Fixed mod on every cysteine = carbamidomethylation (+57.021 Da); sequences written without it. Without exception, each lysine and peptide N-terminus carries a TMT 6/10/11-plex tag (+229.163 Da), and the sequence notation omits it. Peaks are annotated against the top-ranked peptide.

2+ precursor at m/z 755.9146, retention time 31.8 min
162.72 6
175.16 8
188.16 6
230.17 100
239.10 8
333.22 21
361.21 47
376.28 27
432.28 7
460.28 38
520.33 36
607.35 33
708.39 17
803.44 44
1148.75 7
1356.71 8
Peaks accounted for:
* 376.28 = y1
* 520.33 = y3
* 803.44 = y6
* 361.21 = b1
* 460.28 = b2
* 607.35 = b3
* 708.39 = b4
* 333.22 = a1
* 432.28 = a2
* 230.17 = whole tag
Peptide matches:
1. MVFTPADGSK, 99%
Explained intensity: 90% | Species: Danio rerio | Residues whose order the peaks leave open: P5-D7, G8-S9

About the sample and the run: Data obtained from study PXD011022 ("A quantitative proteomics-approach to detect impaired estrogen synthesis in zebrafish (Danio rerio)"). organism=Danio rerio. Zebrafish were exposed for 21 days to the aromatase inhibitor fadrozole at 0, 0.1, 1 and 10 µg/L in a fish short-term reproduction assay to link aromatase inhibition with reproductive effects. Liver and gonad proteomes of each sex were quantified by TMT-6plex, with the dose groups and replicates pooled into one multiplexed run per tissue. The sample: material: testis; time: 21 days exposure. Proteins were digested with trypsin. The instrument was Q Exactive.